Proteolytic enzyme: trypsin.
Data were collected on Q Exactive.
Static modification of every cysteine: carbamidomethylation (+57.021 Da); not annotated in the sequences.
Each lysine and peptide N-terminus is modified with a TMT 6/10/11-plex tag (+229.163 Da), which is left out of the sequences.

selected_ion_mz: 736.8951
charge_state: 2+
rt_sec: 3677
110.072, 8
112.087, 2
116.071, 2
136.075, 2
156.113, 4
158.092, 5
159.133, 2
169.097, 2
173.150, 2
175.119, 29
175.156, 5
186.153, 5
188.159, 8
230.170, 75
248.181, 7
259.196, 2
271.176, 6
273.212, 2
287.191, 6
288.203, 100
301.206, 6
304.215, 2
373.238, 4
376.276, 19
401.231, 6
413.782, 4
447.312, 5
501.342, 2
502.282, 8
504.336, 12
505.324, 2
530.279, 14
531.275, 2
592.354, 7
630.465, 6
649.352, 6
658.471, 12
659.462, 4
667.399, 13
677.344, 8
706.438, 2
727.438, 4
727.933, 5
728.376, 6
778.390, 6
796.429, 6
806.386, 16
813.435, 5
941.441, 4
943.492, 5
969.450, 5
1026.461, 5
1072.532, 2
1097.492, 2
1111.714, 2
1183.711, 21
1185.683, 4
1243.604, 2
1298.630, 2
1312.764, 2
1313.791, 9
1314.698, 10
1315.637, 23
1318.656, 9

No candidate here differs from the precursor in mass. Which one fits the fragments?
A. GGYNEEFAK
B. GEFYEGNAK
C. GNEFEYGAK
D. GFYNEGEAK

C, GNEFEYGAK. Matched b and y fragment ions: 5 for A, 5 for B, 15 for C and 5 for D.

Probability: 99%
Fragment annotation: 136.08 (imm Y), 230.17 (whole tag), 259.20 (a1), 287.19 (b1), 373.24 (a2), 376.28 (y1), 401.23 (b2), 447.31 (y2), 502.28 (a3), 504.34 (y3), 530.28 (b3), 649.35 (a4), 667.40 (y4), 677.34 (b4), 728.38 (precursor-NH3++), 778.39 (a5), 796.43 (y5), 806.39 (b5), 943.49 (y6), 969.45 (b6), 1026.46 (b7), 1072.53 (y7), 1097.49 (b8)